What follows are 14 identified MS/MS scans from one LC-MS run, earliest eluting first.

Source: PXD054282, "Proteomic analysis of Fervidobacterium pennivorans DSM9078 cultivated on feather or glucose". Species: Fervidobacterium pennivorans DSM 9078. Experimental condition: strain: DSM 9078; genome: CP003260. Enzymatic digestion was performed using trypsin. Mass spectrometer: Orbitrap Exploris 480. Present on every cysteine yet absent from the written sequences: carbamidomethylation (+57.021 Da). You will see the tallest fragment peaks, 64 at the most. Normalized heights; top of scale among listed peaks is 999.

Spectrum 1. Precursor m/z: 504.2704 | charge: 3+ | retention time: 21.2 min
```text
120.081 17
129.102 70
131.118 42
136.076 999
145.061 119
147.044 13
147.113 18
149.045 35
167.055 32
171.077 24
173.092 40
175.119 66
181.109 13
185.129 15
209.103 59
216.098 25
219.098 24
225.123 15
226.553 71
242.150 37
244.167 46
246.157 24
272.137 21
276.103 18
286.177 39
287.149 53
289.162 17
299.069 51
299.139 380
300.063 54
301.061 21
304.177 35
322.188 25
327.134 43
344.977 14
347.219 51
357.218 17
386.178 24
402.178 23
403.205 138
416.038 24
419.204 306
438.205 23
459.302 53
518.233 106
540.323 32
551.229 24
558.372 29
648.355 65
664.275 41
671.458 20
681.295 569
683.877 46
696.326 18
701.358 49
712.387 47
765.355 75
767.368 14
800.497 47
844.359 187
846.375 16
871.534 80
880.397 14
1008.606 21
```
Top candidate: SGASEAHAELVGKVR
Conf.: 90%
Assigned peaks: b2 at 145.061; y1 at 175.119; b3 at 216.098; y4 at 459.302; y10++ at 540.323; y5 at 558.372; y12++ at 648.355; y6 at 671.458; y13++ at 683.877; y14++ at 712.387; y7 at 800.497; y8 at 871.534; y9 at 1008.606
Probable second peptide in the scan: YYYDNNR, 2+, precursor 504.21. Ions: y2 at 289.162; b2 at 327.134; y3 at 403.205; y4 at 518.233; y5 at 681.295; y6 at 844.359

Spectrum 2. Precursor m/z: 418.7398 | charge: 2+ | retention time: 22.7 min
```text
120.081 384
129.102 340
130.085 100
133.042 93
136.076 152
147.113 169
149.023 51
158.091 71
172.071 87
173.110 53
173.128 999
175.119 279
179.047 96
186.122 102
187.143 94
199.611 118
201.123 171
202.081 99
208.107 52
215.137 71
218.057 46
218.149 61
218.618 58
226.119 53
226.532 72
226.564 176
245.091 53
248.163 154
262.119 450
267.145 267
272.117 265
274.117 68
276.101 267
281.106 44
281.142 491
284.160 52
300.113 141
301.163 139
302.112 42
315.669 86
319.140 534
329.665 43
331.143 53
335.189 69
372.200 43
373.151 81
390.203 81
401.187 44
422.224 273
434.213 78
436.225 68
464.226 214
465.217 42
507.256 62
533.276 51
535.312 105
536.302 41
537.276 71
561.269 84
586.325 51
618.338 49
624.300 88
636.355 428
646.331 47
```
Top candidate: SLTISSTK
Conf.: 99%
Assigned peaks: y1-H2O at 129.102; y1-NH3 at 130.085; y1 at 147.113; a2 at 173.128; b2 at 201.123; y2 at 248.163; b3-H2O at 284.160; y3 at 335.189; y4 at 422.224; y5 at 535.312; y6 at 636.355

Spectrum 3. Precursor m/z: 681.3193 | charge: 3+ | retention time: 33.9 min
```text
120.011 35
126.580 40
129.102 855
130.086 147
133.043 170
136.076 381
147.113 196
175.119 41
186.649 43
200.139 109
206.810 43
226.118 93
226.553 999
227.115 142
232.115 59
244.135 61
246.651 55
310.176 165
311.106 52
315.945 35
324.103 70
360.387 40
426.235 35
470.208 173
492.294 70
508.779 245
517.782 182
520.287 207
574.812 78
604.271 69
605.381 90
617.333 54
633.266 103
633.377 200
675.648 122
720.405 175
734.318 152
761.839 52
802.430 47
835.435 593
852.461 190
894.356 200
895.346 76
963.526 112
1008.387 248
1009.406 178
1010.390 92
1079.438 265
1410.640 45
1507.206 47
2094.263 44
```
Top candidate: SRYILSDKANCTYCYK
Conf.: 99%
Assigned peaks: y1-H2O at 129.102; y1-NH3 at 130.086; Imm-C(cam) at 133.043; Imm-Y at 136.076; y1 at 147.113; internal KA at 200.139; b2-NH3 at 227.115; y2 at 310.176; internal YC at 324.103; y3 at 470.208; a4 at 492.294; b9-H2O++ at 508.779; b9++ at 517.782; b4 at 520.287; b10++ at 574.812; y9++ at 604.271; a5 at 605.381; y4 at 633.266; b5 at 633.377; precursor-NH3+++ at 675.648; b6 at 720.405; y5 at 734.318; y12++ at 761.839; b7 at 835.435; y6 at 894.356; b8 at 963.526; y7 at 1008.387; y8 at 1079.438

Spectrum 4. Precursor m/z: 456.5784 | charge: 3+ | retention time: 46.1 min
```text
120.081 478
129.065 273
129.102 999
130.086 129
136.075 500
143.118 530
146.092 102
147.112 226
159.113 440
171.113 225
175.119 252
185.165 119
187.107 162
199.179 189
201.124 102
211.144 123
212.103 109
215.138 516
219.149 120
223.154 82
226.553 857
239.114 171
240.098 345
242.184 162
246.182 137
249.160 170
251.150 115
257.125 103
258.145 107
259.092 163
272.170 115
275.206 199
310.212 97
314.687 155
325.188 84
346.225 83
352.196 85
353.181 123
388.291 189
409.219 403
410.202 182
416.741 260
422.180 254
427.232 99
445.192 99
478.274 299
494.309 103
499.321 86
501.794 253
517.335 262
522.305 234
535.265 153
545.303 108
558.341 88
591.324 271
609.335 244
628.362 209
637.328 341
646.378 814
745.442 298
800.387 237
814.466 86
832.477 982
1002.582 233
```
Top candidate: HLLNINQICSR
Conf.: 90%
Assigned peaks: y1 at 175.119; a2 at 223.154; b2 at 251.150; b3-H2O at 346.225; y3 at 422.180; b4 at 478.274; y4 at 535.265

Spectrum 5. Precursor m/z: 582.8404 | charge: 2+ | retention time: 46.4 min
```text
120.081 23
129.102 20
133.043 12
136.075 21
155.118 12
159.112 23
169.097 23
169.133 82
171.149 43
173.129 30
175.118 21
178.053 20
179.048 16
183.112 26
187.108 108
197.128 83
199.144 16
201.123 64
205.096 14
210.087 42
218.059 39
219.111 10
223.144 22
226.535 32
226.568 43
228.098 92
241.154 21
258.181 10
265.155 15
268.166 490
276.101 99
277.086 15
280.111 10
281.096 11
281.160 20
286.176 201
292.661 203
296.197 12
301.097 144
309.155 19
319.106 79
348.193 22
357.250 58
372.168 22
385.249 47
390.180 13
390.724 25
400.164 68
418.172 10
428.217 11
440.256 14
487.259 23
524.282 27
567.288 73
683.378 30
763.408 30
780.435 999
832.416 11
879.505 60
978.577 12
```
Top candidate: VSVVPVPPTNR
Conf.: 99%
Assigned peaks: a2 at 159.112; b2-H2O at 169.097; internal VP-CO at 169.133; internal VV-CO at 171.149; y1 at 175.118; b2 at 187.108; internal VP at 197.128; internal VV at 199.144; a3 at 258.181; b3-H2O at 268.166; b3 at 286.176; y5++ at 292.661; internal VVP at 296.197; a4 at 357.250; b4 at 385.249; y7++ at 390.724; y8++ at 440.256; y4 at 487.259; y5-NH3 at 567.288; y6 at 683.378; y7-NH3 at 763.408; y7 at 780.435; y8 at 879.505; y9 at 978.577

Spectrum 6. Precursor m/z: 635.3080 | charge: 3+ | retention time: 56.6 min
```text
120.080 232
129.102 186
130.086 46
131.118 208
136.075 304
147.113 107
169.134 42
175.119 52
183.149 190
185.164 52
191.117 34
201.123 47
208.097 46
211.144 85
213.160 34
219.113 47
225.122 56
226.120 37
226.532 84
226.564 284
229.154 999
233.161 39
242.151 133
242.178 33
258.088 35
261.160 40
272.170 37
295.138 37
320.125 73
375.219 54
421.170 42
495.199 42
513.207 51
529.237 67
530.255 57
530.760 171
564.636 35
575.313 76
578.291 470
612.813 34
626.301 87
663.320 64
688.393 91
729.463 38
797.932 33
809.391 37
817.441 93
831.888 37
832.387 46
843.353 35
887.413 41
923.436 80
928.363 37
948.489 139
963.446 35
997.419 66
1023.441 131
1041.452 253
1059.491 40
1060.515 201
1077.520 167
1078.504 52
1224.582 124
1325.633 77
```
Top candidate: LQSSYTFEMELNGEKK
Conf.: 99%
Assigned peaks: Imm-F at 120.080; y1-H2O at 129.102; y1-NH3 at 130.086; Imm-Y at 136.075; y1 at 147.113; b2-NH3 at 225.122; b2 at 242.151; y9-H2O++ at 530.255; y9-NH3++ at 530.760; y5 at 575.313; y11++ at 663.320; y6 at 688.393; b7-H2O at 809.391; y7 at 817.441; y14++ at 831.888; y14++ isotope at 832.387; y15-NH3++ at 887.413; y8 at 948.489; y9-NH3 at 1060.515; y9 at 1077.520; y10 at 1224.582; y11 at 1325.633

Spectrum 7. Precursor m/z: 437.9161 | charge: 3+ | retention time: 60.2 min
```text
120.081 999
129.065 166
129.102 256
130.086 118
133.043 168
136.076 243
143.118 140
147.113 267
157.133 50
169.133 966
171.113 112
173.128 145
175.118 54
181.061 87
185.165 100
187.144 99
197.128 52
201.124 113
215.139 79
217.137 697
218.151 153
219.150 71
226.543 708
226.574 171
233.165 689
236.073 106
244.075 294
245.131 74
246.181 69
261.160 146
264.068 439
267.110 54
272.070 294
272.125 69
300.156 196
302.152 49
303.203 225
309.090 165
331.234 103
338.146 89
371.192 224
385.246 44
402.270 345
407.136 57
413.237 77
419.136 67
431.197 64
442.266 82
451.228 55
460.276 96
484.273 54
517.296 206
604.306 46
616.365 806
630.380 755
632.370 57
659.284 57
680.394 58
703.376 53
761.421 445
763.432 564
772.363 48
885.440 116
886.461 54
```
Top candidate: LTVILIEHDMK
Conf.: 90%
Assigned peaks: y1-H2O at 129.102; y1-NH3 at 130.086; y1 at 147.113; a2 at 187.144; b2-H2O at 197.128; b2 at 215.139; b8++ at 460.276; y5 at 659.284; y6 at 772.363; y7 at 885.440
Probable second peptide in the scan: LFVDVGVK, 2+, precursor 438.76. Ions: y2 at 246.181; b2 at 261.160; y3 at 303.203; y4 at 402.270; y5 at 517.296; y6 at 616.365; y7 at 763.432

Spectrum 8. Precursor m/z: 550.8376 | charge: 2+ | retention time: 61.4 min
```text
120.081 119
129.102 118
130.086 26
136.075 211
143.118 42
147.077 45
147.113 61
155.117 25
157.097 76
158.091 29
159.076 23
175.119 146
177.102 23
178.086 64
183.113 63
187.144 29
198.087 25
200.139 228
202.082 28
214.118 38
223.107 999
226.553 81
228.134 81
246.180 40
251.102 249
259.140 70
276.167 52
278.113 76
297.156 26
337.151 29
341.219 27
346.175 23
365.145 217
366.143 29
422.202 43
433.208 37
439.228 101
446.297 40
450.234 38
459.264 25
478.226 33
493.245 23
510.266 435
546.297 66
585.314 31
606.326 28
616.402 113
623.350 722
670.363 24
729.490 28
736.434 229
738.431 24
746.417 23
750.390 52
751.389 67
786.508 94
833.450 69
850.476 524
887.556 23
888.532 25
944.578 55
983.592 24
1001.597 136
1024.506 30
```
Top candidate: VGGTGLGLSIVK
Conf.: 90%
Assigned peaks: a2 at 129.102; y1-NH3 at 130.086; y1 at 147.113; b2 at 157.097; b3 at 214.118; y2 at 246.180; b4-H2O at 297.156; y4 at 446.297; y6 at 616.402; y7 at 729.490; y8 at 786.508; y9 at 887.556; y10 at 944.578; y11-H2O at 983.592; y11 at 1001.597

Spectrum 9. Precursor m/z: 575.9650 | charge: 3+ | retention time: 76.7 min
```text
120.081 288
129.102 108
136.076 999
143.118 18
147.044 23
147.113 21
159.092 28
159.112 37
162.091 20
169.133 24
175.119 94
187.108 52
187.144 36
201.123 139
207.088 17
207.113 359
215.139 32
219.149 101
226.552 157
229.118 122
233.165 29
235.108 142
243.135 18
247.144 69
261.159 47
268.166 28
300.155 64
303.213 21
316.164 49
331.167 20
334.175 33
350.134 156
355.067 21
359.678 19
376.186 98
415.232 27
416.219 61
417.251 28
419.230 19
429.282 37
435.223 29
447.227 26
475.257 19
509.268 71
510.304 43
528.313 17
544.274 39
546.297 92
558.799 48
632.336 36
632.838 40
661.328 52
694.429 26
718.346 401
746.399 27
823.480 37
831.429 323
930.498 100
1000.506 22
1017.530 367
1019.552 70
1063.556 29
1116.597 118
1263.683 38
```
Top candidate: YADIFVSVLGDENKR
Conf.: 99%
Assigned peaks: Imm-F at 120.081; Imm-Y at 136.076; internal VS-CO at 159.112; y1 at 175.119; internal VS at 187.108; internal DI-CO at 201.123; a2 at 207.113; internal FV-CO at 219.149; internal DI at 229.118; internal IF-CO at 233.165; b2 at 235.108; internal FV at 247.144; internal IF at 261.159; internal ADI at 300.155; y2 at 303.213; internal FVS-H2O at 316.164; y5++ at 331.167; internal FVS at 334.175; b3 at 350.134; y6++ at 359.678; internal DIF at 376.186; y7++ at 416.219; y3 at 417.251; internal DIFV at 475.257; y9++ at 509.268; y4 at 546.297; y10++ at 558.799; y11++ at 632.336; y11++ isotope at 632.838; y5 at 661.328; y6 at 718.346; y13++ at 746.399; y7 at 831.429; y8 at 930.498; y9-NH3 at 1000.506; y9 at 1017.530; y10 at 1116.597

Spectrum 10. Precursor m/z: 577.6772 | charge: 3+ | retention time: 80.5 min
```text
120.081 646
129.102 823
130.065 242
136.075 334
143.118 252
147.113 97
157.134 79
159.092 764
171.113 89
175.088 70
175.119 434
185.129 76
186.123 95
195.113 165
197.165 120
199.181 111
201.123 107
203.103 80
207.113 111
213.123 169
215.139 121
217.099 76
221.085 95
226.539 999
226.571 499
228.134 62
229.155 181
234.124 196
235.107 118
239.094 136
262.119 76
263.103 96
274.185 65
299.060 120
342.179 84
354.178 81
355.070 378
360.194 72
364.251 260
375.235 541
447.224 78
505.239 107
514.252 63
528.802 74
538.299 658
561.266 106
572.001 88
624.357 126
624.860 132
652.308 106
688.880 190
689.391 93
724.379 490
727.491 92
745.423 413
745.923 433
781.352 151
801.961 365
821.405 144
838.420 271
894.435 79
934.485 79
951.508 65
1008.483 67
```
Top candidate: KLLEYLEDGLLLRR
Conf.: 90%
Assigned peaks: Imm-Y at 136.075; y1 at 175.119; y6++ at 364.251; precursor-NH3+++ at 572.001; y10++ at 624.357; y10++ isotope at 624.860; y11++ at 688.880; y6 at 727.491; y12++ at 745.423; y12++ isotope at 745.923; y13++ at 801.961

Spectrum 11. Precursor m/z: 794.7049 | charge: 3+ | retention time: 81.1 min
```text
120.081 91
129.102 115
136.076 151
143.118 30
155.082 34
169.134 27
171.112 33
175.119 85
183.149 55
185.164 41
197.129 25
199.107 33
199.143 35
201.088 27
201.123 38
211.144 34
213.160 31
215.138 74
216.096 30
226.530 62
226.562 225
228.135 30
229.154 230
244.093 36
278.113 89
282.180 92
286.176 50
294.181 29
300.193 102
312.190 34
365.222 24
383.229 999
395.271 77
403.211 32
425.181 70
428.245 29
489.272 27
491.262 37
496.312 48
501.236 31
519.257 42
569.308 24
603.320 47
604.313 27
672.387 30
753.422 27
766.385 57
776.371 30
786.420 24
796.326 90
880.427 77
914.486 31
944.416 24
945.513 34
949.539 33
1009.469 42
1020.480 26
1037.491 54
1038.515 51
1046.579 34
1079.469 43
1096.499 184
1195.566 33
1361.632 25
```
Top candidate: YNFVYSGINEVSENYNNTVR
Conf.: 99%
Assigned peaks: Imm-F at 120.081; Imm-Y at 136.076; y1 at 175.119; b2 at 278.113; b3 at 425.181; y4 at 489.272; y5 at 603.320; y6 at 766.385; y13++ at 776.371; y7 at 880.427; y8 at 1009.469; y9-NH3 at 1079.469; y9 at 1096.499; y10 at 1195.566

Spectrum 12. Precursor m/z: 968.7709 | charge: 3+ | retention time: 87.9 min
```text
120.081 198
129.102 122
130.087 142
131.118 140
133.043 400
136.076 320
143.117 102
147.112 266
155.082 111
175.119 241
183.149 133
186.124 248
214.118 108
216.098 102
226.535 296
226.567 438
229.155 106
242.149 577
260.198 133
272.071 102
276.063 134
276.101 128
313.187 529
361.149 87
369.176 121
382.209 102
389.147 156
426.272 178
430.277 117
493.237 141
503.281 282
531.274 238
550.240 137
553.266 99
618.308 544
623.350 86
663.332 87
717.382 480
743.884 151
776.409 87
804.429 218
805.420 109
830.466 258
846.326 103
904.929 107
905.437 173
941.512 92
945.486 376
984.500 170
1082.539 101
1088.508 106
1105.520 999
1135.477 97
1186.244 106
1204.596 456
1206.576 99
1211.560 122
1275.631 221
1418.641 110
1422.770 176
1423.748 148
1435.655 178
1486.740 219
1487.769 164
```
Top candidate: LQALSQYYDENGSCAVCDIVDNEIK
Conf.: 99%
Assigned peaks: y1-H2O at 129.102; y1-NH3 at 130.087; Imm-C(cam) at 133.043; Imm-Y at 136.076; y1 at 147.112; internal SQ at 216.098; b2 at 242.149; y2 at 260.198; internal CD at 276.063; b3 at 313.187; internal CDI at 389.147; b4 at 426.272; y4 at 503.281; y9++ at 553.266; y5 at 618.308; b6-H2O at 623.350; y6 at 717.382; b7 at 804.429; y7 at 830.466; y8 at 945.486; y9-NH3 at 1088.508; y9 at 1105.520; y10 at 1204.596; b10 at 1211.560; y11 at 1275.631; y12-NH3 at 1418.641; y12 at 1435.655

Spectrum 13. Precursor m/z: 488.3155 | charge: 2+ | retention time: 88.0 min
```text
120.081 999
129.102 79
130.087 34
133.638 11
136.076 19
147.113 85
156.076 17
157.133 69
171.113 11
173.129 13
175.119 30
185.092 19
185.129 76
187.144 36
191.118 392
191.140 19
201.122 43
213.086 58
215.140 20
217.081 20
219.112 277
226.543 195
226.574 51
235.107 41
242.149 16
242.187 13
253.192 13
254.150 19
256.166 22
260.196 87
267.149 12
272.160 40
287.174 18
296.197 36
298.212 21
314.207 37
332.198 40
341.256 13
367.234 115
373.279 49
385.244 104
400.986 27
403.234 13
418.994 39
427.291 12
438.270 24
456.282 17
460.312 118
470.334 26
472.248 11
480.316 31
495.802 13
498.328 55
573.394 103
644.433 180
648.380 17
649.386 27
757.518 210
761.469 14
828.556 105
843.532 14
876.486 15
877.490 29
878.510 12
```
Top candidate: FALAISLLK
Conf.: 99%
Assigned peaks: Imm-F at 120.081; y1-H2O at 129.102; y1-NH3 at 130.087; y1 at 147.113; internal AL-CO at 157.133; internal IS-CO at 173.129; internal AL at 185.129; a2 at 191.118; internal IS at 201.122; b2 at 219.112; y2-H2O at 242.187; internal AIS-H2O at 254.150; internal ALA at 256.166; y2 at 260.196; internal AIS at 272.160; internal LAI at 298.212; y6-NH3++ at 314.207; b3 at 332.198; y3 at 373.279; internal LAIS at 385.244; b4 at 403.234; internal ISLL at 427.291; y4 at 460.312; y5 at 573.394; y6 at 644.433; y7 at 757.518; y8 at 828.556

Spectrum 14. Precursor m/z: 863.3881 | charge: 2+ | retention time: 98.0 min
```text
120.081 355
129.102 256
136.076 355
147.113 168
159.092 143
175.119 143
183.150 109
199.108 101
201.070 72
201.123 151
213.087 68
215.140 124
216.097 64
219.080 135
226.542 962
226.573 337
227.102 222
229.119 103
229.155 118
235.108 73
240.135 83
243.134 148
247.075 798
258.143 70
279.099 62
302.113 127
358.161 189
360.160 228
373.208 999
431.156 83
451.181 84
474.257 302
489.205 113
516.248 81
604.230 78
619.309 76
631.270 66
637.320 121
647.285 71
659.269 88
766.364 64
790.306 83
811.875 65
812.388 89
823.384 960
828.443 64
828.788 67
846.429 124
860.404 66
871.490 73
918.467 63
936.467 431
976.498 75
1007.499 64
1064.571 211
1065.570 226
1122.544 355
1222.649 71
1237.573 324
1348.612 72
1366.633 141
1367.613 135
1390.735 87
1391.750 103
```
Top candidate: MDLEDWIGEYTPEK
Conf.: 99%
Assigned peaks: y1-H2O at 129.102; Imm-Y at 136.076; y1 at 147.113; Imm-W at 159.092; internal TP at 199.108; internal DL-CO at 201.123; internal LE-CO at 215.140; a2 at 219.080; internal PE at 227.102; internal DL at 229.119; internal LE at 243.134; b2 at 247.075; y2-H2O at 258.143; internal DW at 302.113; internal DLE at 358.161; b3 at 360.160; y3 at 373.208; internal EDW at 431.156; internal GEYT at 451.181; y4 at 474.257; b4 at 489.205; b5 at 604.230; y5-H2O at 619.309; y5 at 637.320; y6 at 766.364; b6 at 790.306; y7 at 823.384; y8-H2O at 918.467; y8 at 936.467; y9 at 1122.544; y10 at 1237.573; y11-H2O at 1348.612